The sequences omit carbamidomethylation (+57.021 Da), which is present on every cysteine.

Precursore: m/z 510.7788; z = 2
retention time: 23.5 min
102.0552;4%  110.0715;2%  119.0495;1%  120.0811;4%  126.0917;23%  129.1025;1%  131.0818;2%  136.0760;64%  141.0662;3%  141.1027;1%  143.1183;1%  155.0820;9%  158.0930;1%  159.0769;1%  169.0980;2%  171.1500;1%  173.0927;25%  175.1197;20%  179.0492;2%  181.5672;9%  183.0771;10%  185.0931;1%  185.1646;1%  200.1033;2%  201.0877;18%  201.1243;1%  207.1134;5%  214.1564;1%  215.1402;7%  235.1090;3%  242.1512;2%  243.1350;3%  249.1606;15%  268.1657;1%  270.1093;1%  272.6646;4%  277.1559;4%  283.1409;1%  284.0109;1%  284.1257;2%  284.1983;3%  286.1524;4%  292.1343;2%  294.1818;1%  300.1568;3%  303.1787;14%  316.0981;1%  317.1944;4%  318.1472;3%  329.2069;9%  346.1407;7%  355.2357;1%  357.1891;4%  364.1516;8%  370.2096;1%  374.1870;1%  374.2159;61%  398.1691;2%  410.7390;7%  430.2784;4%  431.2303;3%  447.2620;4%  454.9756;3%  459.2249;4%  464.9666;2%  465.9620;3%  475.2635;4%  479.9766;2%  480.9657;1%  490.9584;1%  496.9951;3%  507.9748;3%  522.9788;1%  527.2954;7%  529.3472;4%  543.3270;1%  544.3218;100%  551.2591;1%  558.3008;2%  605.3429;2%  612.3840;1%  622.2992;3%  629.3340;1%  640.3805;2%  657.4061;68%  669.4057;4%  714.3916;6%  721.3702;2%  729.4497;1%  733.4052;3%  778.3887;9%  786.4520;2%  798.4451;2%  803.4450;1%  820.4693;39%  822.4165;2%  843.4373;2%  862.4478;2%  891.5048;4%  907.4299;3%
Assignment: EAYLK[Acetyl]AQR, 99%
Modified residues: acetylation on K5
Monoisotopic mass: 1019.5400 Da
Error: +3.0 ppm
Protein's organism: Saccharomyces cerevisiae
Neutral mass: 1019.543 Da
Stretches of unproven order: none
Peak identities: 175.1197 -> y1 +R, 303.1787 -> y2 +Q, 374.2159 -> y3 +A, 544.3218 -> y4 +K[Acetyl], 272.6646 -> y4++, 657.4061 -> y5 +L, 329.2069 -> y5++, 820.4693 -> y6 +Y, 410.7390 -> y6++, 891.5048 -> y7 +A, 201.0877 -> b2 +EA, 364.1516 -> b3 +Y, 158.0930 -> y1-NH3, 286.1524 -> y2-NH3, 357.1891 -> y3-NH3, 527.2954 -> y4-NH3, 640.3805 -> y5-NH3, 803.4450 -> y6-NH3, 183.0771 -> b2-H2O, 346.1407 -> b3-H2O, 459.2249 -> b4-H2O, 629.3340 -> b5-H2O, 102.0552 -> a1, 173.0927 -> a2, 200.1033 -> int AQ, 207.1134 -> int AY-CO, 214.1564 -> int K[Acetyl]A-CO, 235.1090 -> int AY, 242.1512 -> int K[Acetyl]A, 249.1606 -> int YL-CO, 277.1559 -> int YL, 284.1983 -> int LK[Acetyl], 355.2357 -> int LK[Acetyl]A, 370.2096 -> int K[Acetyl]AQ, 447.2620 -> int YLK[Acetyl], 126.0917 -> imm. K(ac)-NH3, 136.0760 -> imm. Y, 143.1183 -> imm. K(ac)
Probably mixed in: IEGVM[Oxidation]TAQR (2+, m/z 510.76): 243.1350 -> b2, 300.1568 -> b3, 475.2635 -> y4, 622.2992 -> y5, 721.3702 -> y6, 778.3887 -> y7, 907.4299 -> y8

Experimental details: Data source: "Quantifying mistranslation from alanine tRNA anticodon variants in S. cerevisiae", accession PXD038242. Biological source: Saccharomyces cerevisiae. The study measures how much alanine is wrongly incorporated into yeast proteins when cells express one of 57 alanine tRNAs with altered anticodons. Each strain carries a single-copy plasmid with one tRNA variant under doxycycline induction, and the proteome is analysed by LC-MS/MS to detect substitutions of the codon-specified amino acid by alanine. Recorded for this sample: material: cells; medium: medium lacking leucine and uracil. Protease: trypsin. Spectra were recorded on Orbitrap Eclipse using HCD fragmentation.